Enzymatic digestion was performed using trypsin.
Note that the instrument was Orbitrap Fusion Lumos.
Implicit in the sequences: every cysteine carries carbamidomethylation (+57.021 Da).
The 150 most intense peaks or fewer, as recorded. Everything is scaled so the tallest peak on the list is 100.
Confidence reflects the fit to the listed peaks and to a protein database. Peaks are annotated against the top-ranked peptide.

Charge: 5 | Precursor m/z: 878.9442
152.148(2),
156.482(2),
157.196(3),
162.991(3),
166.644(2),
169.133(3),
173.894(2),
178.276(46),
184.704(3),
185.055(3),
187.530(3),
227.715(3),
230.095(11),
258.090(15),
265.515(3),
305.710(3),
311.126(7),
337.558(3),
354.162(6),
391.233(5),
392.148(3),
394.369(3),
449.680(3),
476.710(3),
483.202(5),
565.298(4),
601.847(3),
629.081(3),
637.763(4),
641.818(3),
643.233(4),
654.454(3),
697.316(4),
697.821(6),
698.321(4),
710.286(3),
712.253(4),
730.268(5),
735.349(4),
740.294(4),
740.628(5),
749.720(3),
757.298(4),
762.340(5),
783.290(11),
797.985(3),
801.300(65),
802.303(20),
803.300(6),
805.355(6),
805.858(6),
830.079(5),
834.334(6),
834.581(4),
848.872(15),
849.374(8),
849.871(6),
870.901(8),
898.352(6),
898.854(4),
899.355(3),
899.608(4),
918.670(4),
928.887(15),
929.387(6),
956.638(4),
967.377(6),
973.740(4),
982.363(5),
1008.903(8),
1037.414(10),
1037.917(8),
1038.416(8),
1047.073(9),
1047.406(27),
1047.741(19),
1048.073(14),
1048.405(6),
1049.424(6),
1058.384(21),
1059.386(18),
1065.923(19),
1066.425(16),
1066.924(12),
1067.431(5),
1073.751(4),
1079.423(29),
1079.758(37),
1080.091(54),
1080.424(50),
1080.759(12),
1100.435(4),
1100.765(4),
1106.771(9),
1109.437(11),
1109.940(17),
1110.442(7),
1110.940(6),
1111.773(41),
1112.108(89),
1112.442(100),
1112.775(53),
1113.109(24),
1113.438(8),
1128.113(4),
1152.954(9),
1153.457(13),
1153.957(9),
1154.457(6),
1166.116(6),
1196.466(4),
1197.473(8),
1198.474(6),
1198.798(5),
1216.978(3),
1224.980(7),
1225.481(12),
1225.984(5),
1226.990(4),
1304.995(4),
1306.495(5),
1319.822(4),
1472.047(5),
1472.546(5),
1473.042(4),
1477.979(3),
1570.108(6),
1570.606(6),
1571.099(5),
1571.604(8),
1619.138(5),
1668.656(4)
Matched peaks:
697.316  y12++
805.355  y14++
848.872  y15++
928.887  y16++
1008.903  y17++
1037.414  y18++
1065.923  y19++
1109.437  y20++
1152.954  y21++
1196.466  y22++
797.985  y22+++
1224.980  y23++
1304.995  y24++
1472.047  y27++
1570.108  y29++
1047.073  y29+++
1079.423  y30+++
1111.773  y31+++
1197.473  y33+++
258.090  b2+
483.202  b4+
643.233  b5+
730.268  b6+
801.300  b7+
898.352  b8+
1058.384  b9+
1100.435  y20-H2O++
712.253  b6-H2O+
783.290  b7-H2O+
230.095  a2+
391.233  int(PPPV)
565.298  int(PPPVSS)
697.821  y12++ iso1
698.321  y12++ iso2
802.303  b7+ iso1
803.300  b7+ iso2
805.858  y14++ iso1
849.374  y15++ iso1
849.871  y15++ iso2
899.355  b8+ iso1
929.387  y16++ iso1
1037.917  y18++ iso1
1038.416  y18++ iso2
1047.406  y29+++ iso1
1047.741  y29+++ iso2
1048.073  y29+++ iso3
1059.386  b9+ iso1
1066.425  y19++ iso1
1066.924  y19++ iso2
1067.431  y19++ iso3
1079.758  y30+++ iso1
1080.091  y30+++ iso2
1080.424  y30+++ iso3
1109.940  y20++ iso1
1110.442  y20++ iso2
1110.940  y20++ iso3
1112.108  y31+++ iso1
1112.442  y31+++ iso2
1112.775  y31+++ iso3
1153.457  y21++ iso1
1153.957  y21++ iso2
1154.457  y21++ iso3
1225.481  y23++ iso1
1225.984  y23++ iso2
1472.546  y27++ iso1
1473.042  y27++ iso2
1570.606  y29++ iso1
1571.099  y29++ iso2
1571.604  y29++ iso3
Assignment: CPPQCSAPCPPPVSSCCGSSSGGCCSSEGGGCCLSHHRPR (highly likely, 90%) or PCPQCSAPCPPPVSSCCGSSSGGCCSSEGGGCCLSHHRPR (less likely, 10%)
Modified residues: only the fixed ones
Theoretical neutral mass: 4389.6836 Da
Share of listed intensity explained: 76%
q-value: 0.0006